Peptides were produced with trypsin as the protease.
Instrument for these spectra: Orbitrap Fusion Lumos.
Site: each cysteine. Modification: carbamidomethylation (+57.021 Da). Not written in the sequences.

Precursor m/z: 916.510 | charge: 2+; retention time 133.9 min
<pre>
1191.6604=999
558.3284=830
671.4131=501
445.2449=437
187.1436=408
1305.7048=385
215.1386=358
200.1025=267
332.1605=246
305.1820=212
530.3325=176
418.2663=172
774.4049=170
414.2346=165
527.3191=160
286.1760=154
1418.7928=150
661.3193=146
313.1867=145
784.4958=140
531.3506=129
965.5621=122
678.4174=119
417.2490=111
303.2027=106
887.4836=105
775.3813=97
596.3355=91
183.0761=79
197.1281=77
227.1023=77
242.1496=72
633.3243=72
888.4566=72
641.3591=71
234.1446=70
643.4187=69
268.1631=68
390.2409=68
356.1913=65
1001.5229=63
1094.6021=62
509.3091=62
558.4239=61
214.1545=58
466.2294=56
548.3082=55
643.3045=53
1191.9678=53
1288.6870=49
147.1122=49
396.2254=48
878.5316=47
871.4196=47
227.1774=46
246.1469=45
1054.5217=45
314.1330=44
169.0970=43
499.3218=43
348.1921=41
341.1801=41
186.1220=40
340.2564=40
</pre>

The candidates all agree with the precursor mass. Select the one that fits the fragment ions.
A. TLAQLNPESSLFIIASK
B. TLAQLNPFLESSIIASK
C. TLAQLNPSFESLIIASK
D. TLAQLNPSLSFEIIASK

The answer is TLAQLNPESSLFIIASK, option A. Per candidate, the matched b and y ions number 18 for A, 15 for B, 15 for C and 15 for D.

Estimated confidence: very high
Interpreted peaks: {"147.1122": "y1", "187.1436": "a2", "197.1281": "b2-H2O", "200.1025": "AQ internal", "214.1545": "QL-CO internal", "215.1386": "b2", "227.1023": "PE internal", "227.1774": "II internal", "234.1446": "y2", "242.1496": "QL internal", "268.1631": "b3-H2O", "286.1760": "b3", "305.1820": "y3", "313.1867": "LAQ internal", "314.1330": "PES internal", "348.1921": "SLF internal", "356.1913": "QLN internal", "396.2254": "b4-H2O", "414.2346": "b4", "418.2663": "y4", "499.3218": "a5", "509.3091": "b5-H2O", "527.3191": "b5", "531.3506": "y5", "596.3355": "y11²⁺", "641.3591": "b6", "661.3193": "PESSLF internal", "678.4174": "y6", "878.5316": "y8", "965.5621": "y9", "1094.6021": "y10", "1191.6604": "y11", "1288.6870": "y12-NH3", "1305.7048": "y12", "1418.7928": "y13"}